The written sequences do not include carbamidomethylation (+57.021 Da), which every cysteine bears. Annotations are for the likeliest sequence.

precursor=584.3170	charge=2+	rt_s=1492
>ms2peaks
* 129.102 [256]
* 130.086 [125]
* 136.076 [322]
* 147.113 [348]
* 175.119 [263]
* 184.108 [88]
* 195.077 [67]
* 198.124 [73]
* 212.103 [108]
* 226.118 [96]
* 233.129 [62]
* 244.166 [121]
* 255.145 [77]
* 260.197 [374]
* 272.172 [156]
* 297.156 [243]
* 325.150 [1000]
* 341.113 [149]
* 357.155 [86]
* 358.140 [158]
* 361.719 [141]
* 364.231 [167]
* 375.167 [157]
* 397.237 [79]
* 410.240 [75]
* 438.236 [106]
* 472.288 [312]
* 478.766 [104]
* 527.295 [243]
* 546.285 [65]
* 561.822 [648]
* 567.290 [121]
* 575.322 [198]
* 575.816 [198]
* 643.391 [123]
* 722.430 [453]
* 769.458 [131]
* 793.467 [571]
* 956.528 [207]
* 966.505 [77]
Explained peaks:
- 175.119: y1
- 272.172: y2
- 472.288: y4
- 722.430: y6
- 361.719: y6++
- 793.467: y7
- 397.237: y7++
- 956.528: y8
- 478.766: y8++
- 527.295: y9++
- 212.103: b2
- 375.167: b3
- 255.145: y2-NH3
- 195.077: b2-NH3
- 357.155: b3-H2O
- 358.140: b3-NH3
- 184.108: a2
- 136.076: Imm-Y
Candidate peptides:
#1 NPYAHISIPR | near certain
PTMs: none
Explained intensity: 43%
Bonds covered: 7 of 9
Neutral mass: 1166.619 Da

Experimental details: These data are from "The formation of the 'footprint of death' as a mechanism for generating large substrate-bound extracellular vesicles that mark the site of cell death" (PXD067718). The sample was obtained from Homo sapiens. Recorded for this sample: strain: A431; treatment: BH3-mimetic cocktail (ABT-737 plus S63845); dose: 2.5 µM ABT-737, 0.5 µM S63845. The peptides result from digestion with trypsin. Instrument used: Orbitrap Eclipse. Fragmentation used: HCD.